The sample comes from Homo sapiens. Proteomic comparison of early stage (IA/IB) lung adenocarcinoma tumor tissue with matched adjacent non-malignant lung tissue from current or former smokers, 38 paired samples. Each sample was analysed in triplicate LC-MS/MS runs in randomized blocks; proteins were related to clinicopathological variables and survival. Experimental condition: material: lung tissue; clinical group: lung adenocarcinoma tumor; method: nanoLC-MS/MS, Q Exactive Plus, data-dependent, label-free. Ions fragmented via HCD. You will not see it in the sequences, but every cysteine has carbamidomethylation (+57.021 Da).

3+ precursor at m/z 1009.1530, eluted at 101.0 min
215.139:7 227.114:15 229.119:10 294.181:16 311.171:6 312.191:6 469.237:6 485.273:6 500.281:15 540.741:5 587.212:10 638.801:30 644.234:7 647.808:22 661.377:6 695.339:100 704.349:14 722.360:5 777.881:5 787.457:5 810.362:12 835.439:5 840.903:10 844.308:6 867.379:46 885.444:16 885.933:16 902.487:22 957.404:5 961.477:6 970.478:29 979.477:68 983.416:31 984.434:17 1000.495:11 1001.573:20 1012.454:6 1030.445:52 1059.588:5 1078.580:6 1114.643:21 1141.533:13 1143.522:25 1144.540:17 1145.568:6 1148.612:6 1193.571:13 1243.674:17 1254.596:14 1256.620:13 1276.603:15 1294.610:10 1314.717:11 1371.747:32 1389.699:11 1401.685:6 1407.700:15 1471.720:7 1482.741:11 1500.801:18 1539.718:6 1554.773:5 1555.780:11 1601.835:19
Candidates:
- MGQLAHSEEPLTIFSGALLYGDPELEHA	99%
Modifications: none | Elemental formula: C135H205N33O44S | Calculated monoisotopic mass: 3024.4539 Da | Explained intensity: 51% | From protein: EMILIN-1 (EMILIN1, Q9Y6C2) | Taxon: Homo sapiens | Order not shown by the fragments: M1-E9, S15-A17, P23-E24, L25-E26, H27-A28
Peaks accounted for:
- 695.339: y6
- 1030.445: y9
- 867.379: y8
- 983.416: b9
- 638.801: b12-H2O++
- 1143.522: y10
- 647.808: b12++
- 294.181: PLT-H2O internal
- 885.444: b17++
- 1407.700: b13
- 227.114: y2
- 1276.603: b12-H2O
- 704.349: b13++
- 1193.571: b11
- 1256.620: y11
- 810.362: y7
- 1389.699: b13-H2O
- 840.903: b16-H2O++
- 1294.610: b12
- 215.139: LT internal
- 1471.720: y14
- 312.191: PLT internal
- 469.237: y4
- 1012.454: y9-H2O
- 540.741: b10++
- 777.881: b14++
- 1554.773: b14